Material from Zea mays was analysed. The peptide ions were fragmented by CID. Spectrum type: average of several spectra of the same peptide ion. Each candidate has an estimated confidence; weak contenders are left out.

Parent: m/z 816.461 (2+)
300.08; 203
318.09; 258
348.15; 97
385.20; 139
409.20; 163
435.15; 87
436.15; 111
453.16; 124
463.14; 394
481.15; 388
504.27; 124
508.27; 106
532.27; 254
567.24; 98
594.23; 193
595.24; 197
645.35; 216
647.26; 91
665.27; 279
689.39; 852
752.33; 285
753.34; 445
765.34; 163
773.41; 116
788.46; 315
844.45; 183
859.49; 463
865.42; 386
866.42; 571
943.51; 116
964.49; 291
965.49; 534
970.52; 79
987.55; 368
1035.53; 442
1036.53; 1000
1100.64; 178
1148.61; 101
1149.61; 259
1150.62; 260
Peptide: ALAEFLQAVPAFLGGK - fairly high
Intensity explained: 32% | Order not shown by the fragments: A1-E4, P10-K16
Fragment ions:
689.39  y7
788.46  y8 +V
859.49  y9 +A
987.55  y10 +Q
1100.64  y11 +L
385.20  b4
532.27  b5 +F
645.35  b6 +L
773.41  b7 +Q
844.45  b8 +A
943.51  b9 +V
970.52  y10-NH3
504.27  a5
348.15  internal AEF